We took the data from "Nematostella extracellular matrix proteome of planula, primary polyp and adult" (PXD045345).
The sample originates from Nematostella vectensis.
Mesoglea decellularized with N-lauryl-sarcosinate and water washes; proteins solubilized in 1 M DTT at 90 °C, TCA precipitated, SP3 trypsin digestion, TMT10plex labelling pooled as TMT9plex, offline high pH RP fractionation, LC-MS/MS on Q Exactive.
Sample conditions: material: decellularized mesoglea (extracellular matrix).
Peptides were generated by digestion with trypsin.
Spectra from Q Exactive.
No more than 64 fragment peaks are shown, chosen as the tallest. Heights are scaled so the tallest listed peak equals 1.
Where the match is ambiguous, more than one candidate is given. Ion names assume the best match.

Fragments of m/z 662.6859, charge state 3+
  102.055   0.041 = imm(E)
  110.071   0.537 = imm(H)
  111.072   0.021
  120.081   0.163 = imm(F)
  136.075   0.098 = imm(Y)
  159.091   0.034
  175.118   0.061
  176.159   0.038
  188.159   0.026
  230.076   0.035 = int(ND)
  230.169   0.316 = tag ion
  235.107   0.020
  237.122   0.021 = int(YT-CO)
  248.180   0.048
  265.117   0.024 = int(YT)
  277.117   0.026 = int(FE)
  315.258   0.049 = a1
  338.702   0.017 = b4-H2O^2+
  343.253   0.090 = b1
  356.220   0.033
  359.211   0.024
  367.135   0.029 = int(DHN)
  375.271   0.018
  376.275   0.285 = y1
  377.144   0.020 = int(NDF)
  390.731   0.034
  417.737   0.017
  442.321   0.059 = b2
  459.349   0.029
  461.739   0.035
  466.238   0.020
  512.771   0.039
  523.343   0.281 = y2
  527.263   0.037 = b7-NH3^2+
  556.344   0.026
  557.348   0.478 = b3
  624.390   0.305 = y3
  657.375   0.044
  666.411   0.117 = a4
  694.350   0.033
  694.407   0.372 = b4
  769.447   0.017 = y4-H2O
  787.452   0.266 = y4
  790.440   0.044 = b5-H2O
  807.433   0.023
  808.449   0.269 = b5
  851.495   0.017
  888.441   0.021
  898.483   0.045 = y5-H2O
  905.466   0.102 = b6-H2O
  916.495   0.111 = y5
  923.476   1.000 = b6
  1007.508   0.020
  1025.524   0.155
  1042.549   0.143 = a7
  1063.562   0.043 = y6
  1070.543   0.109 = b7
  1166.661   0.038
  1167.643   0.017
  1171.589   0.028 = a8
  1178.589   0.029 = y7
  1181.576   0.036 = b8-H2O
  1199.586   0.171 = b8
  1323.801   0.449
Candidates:
- (tmt)-IVDHNDFEYTFK(tmt) (confidence 0.99)
Elemental formula: C87[13C]8H138N18[15N]2O26
Intensity explained: 81%
Bond coverage: 11 of 11
Protein match: Phosphatidylinositol-3-phosphatase SAC1 (NEMVEDRAFT_v1g118891, A7SHY2)
Organism: Nematostella vectensis
Order not fixed by the main ion series: none